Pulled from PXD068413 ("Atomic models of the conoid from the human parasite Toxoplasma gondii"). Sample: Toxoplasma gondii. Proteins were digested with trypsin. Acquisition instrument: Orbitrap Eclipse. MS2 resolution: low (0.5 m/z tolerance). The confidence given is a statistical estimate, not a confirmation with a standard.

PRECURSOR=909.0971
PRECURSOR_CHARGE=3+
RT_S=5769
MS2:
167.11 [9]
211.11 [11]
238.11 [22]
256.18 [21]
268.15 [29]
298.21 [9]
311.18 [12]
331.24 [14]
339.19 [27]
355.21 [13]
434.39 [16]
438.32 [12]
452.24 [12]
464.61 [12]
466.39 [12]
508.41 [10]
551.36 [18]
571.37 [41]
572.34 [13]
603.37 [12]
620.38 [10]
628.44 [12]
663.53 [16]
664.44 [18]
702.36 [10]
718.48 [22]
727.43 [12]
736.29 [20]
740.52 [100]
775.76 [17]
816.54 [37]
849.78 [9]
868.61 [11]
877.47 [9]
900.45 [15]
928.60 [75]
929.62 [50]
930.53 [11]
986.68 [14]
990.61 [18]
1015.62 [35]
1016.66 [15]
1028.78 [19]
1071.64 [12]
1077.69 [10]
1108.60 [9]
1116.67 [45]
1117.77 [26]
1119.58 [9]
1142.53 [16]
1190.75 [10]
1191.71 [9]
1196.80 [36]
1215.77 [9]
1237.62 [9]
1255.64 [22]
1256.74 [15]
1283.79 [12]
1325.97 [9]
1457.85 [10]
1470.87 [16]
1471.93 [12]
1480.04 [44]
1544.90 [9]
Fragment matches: 928.60 (y8); 929.62 (y8 iso1); 1116.67 (y10); 571.37 (y5); 1015.62 (y9); 1117.77 (y10 iso1); 718.48 (y6); 1255.64 (b12); 736.29 (y14++); 1470.87 (y14); 1142.53 (b11); 1016.66 (y9 iso1); 1256.74 (b12 iso1); 572.34 (y5 iso1); 1471.93 (y14 iso1); 1190.75 (b23++); 508.41 (y9++); 1237.62 (b12-H2O); 1215.77 (y11)
Possible identities:
* FFGDSSDAEDALPSAVTSPLFPQGNR (confidence 90%)
Theoretical neutral mass: 2724.2667 Da
Error: +1.0 ppm
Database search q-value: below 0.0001
Protein's organism: Toxoplasma gondii
Observed mass: 2724.269 Da
Order taken from the database: F1-A11, P13-A15, P19-L20, P22-Q23, G24-R26